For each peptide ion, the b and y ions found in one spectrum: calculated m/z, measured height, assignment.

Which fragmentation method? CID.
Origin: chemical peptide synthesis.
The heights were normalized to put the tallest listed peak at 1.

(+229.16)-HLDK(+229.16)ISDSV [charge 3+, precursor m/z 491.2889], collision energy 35
```
205.118 (0.101) [y2]
298.174 (0.063) [b3++]
320.145 (0.025) [y3]
367.229 (0.063) [b1]
407.177 (0.051) [y4]
439.263 (0.013) [y6++]
476.803 (0.380) [b4++]
480.313 (0.038) [b2]
520.261 (0.051) [y5]
533.345 (1.000) [b5++]
553.319 (0.038) [y8++]
576.861 (0.253) [b6++]
595.340 (0.025) [b3]
634.374 (0.823) [b7++]
677.890 (0.494) [b8++]
877.519 (0.013) [y6]
```

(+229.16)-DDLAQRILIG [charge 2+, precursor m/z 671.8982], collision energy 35
```
345.197 (0.650) [b1]
385.748 (0.030) [y7++]
415.292 (0.020) [y4]
442.290 (0.050) [y8++]
460.224 (0.500) [b2]
464.756 (0.200) [b6++]
499.803 (0.110) [y9++]
521.298 (0.180) [b7++]
571.393 (0.210) [y5]
573.308 (0.160) [b3]
577.840 (0.580) [b8++]
634.382 (0.710) [b9++]
644.345 (0.340) [b4]
699.451 (0.060) [y6]
770.488 (0.080) [y7]
772.404 (0.090) [b5]
883.572 (0.600) [y8]
928.505 (0.100) [b6]
998.599 (1.000) [y9]
1041.589 (0.020) [b7]
1154.673 (0.030) [b8]
```

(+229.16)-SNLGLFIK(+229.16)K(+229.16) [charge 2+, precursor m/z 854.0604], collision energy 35
```
317.202 (0.140) [b1]
376.276 (0.430) [y1]
431.245 (0.430) [b2]
497.347 (0.100) [y4++]
544.329 (0.390) [b3]
553.889 (0.050) [y5++]
582.399 (0.180) [y6++]
601.351 (0.500) [b4]
638.941 (0.190) [y7++]
666.426 (0.570) [b8++]
695.963 (0.300) [y8++]
714.435 (0.760) [b5]
733.534 (0.960) [y2]
846.618 (0.350) [y3]
861.503 (0.480) [b6]
974.587 (0.510) [b7]
993.686 (0.930) [y4]
1106.770 (0.290) [y5]
1163.792 (1.000) [y6]
1276.876 (0.220) [y7]
1331.845 (0.580) [b8]
1390.919 (0.220) [y8]
```

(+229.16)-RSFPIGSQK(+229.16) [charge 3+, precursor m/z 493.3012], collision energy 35
```
188.642 (0.040) [y1++]
193.639 (0.070) [b1++]
237.155 (0.160) [b2++]
252.671 (0.050) [y2++]
310.690 (0.140) [b3++]
324.698 (0.020) [y4++]
359.216 (0.590) [b4++]
376.276 (0.740) [y1]
381.240 (0.050) [y5++]
386.271 (0.040) [b1]
415.758 (0.550) [b5++]
429.766 (0.210) [y6++]
444.269 (0.400) [b6++]
473.303 (0.340) [b2]
503.300 (0.050) [y7++]
504.334 (0.260) [y2]
551.814 (0.270) [b8++]
591.366 (0.290) [y3]
620.372 (0.110) [b3]
648.388 (1.000) [y4]
717.424 (0.020) [b4]
761.472 (0.090) [y5]
830.509 (0.140) [b5]
858.525 (0.080) [y6]
887.530 (0.060) [b6]
974.562 (0.020) [b7]
1005.593 (0.040) [y7]
```

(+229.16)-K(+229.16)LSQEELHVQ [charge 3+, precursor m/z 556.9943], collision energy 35
```
246.145 (0.062) [y2]
248.648 (0.021) [y4++]
294.218 (0.021) [b1++]
383.204 (0.042) [y3]
394.276 (0.021) [b3++]
458.305 (0.031) [b4++]
485.235 (0.021) [y8++]
496.288 (0.083) [y4]
522.826 (0.104) [b5++]
541.777 (0.115) [y9++]
587.428 (0.458) [b1]
625.330 (0.010) [y5]
643.890 (1.000) [b7++]
712.419 (0.688) [b8++]
754.373 (0.021) [y6]
761.953 (0.167) [b9++]
1286.772 (0.021) [b7]
```

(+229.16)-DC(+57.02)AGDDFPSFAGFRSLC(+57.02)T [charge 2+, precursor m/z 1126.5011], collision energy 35
```
345.197 (0.060) [b1]
505.228 (0.050) [b2]
576.265 (0.030) [b3]
633.286 (0.040) [b4]
636.313 (0.010) [y5]
748.313 (0.430) [b5]
783.382 (0.020) [y6]
840.403 (0.070) [y7]
863.340 (1.000) [b6]
886.899 (0.050) [b14++]
911.440 (0.070) [y8]
930.415 (0.040) [b15++]
986.957 (0.090) [b16++]
1010.409 (0.200) [b7]
1058.509 (0.050) [y9]
1066.972 (0.150) [b17++]
1107.461 (0.010) [b8]
1145.541 (0.040) [y10]
1194.494 (0.030) [b9]
1242.594 (0.230) [y11]
1341.562 (0.050) [b10]
1389.662 (0.870) [y12]
1412.599 (0.050) [b11]
1469.620 (0.020) [b12]
1504.689 (0.290) [y13]
1616.689 (0.020) [b13]
1619.716 (0.010) [y14]
1676.737 (0.040) [y15]
1747.774 (0.030) [y16]
1907.805 (0.050) [y17]
```

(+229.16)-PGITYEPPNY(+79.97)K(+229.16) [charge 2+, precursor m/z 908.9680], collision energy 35
```
376.276 (0.030) [y1]
384.244 (0.040) [b2]
497.328 (0.100) [b3]
598.376 (0.080) [b4]
619.305 (0.020) [y2]
717.349 (0.020) [y9++]
733.348 (0.080) [y3]
761.440 (0.110) [b5]
830.401 (0.160) [y4]
890.482 (0.940) [b6]
927.454 (1.000) [y5]
987.535 (0.020) [b7]
1219.560 (0.040) [y7]
1320.607 (0.060) [y8]
1490.713 (0.020) [y10]
```

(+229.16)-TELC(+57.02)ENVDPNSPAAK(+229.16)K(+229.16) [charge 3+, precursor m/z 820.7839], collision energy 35
```
376.276 (0.030) [y1]
402.789 (0.010) [y3++]
460.260 (0.040) [b2]
486.834 (0.130) [y5++]
530.350 (0.050) [y6++]
573.345 (0.030) [b3]
587.371 (0.030) [y7++]
635.898 (1.000) [y8++]
693.411 (0.030) [y9++]
733.534 (0.060) [y2]
742.945 (0.010) [y10++]
799.967 (0.010) [y11++]
804.571 (0.020) [y3]
862.418 (0.040) [b5]
864.488 (0.020) [y12++]
875.608 (0.020) [y4]
944.504 (0.010) [y13++]
972.661 (0.100) [y5]
976.461 (0.040) [b6]
1001.046 (0.020) [y14++]
1043.038 (0.020) [b15++]
1059.693 (0.030) [y6]
1065.567 (0.020) [y15++]
1075.529 (0.050) [b7]
1173.736 (0.030) [y7]
1190.556 (0.570) [b8]
1270.788 (0.040) [y8]
```

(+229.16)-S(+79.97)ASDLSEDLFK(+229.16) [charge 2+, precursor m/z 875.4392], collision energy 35
```
376.276 (0.330) [y1]
397.169 (0.110) [b1]
468.206 (0.020) [b2]
523.344 (0.210) [y2]
555.238 (0.030) [b3]
636.428 (1.000) [y3]
641.840 (0.030) [y9++]
670.265 (0.390) [b4]
751.455 (0.290) [y4]
783.349 (0.290) [b5]
880.498 (0.060) [y5]
967.530 (0.330) [y6]
999.423 (0.060) [b7]
1080.614 (0.980) [y7]
1114.450 (0.440) [b8]
1195.641 (0.130) [y8]
1227.534 (0.080) [b9]
1282.673 (0.130) [y9]
1353.710 (0.230) [y10]
1374.603 (0.120) [b10]
```

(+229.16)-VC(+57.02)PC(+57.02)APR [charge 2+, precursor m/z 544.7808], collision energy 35
```
175.119 (0.110) [y1]
272.172 (0.110) [y2]
300.650 (0.020) [y5++]
329.239 (0.490) [b1]
343.209 (0.080) [y3]
380.665 (0.030) [y6++]
489.269 (0.640) [b2]
503.239 (0.070) [y4]
586.322 (0.020) [b3]
600.292 (0.530) [y5]
746.353 (0.270) [b4]
760.323 (0.960) [y6]
817.390 (1.000) [b5]
914.443 (0.090) [b6]
```